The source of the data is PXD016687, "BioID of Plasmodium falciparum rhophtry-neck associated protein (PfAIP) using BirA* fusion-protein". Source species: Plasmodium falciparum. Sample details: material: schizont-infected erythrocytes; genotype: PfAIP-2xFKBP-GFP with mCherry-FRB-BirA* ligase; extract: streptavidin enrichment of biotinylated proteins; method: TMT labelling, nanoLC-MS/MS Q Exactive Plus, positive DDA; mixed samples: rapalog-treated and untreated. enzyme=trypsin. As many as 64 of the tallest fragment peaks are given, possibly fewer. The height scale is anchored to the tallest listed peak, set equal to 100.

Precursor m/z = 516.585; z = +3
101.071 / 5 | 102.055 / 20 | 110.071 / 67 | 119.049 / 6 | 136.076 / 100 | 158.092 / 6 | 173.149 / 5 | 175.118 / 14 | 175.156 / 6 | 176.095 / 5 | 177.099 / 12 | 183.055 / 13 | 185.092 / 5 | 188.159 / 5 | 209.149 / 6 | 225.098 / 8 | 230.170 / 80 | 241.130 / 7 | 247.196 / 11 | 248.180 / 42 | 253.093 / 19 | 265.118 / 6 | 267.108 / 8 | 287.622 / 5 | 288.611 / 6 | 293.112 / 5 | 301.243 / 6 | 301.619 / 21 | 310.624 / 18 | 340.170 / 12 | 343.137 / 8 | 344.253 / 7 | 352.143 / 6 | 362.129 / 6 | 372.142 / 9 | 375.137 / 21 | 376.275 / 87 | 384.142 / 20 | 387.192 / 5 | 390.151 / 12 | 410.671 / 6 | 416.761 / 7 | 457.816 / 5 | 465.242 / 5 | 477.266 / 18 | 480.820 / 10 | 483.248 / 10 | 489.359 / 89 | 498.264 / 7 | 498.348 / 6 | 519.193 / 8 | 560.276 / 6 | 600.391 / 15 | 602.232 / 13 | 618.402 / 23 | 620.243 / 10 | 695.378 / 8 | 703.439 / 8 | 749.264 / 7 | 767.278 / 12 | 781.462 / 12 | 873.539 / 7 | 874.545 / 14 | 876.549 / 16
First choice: DHHETM(ox)YELK(tmt)
Confidence in the match: secure, 99%
Other possibilities: none
Mods: oxidation on M6 and a TMT 6/10/11-plex tag on K10 | Chemical formula: C64[13C]4H103N16[15N]O22S | Share of listed intensity explained: 67% | From protein: Eukaryotic translation initiation factor 3 subunit F, putative (PF3D7_0918300, Q8I2X0) | Position in protein: 94-103 | Taxon: Plasmodium falciparum | Stretches of unproven order: D1-H2
Labelled peaks: y1 (376.275), y2 (489.359), y3 (618.402), y4 (781.462), b2 (253.093), b3 (390.151), b4 (519.193), b5 (620.243), b5^2 (310.624), b6 (767.278), b6^2 (384.142), y3-H2O (600.391), b3-H2O (372.142), b5-H2O (602.232), b5-H2O^2 (301.619), b6-H2O (749.264), b6-H2O^2 (375.137), a2 (225.098), internal-YE-CO (265.118), internal-HE (267.108), internal-YE (293.112), imm. E (102.055), imm. H (110.071), imm. Y (136.076), intact tag (230.170)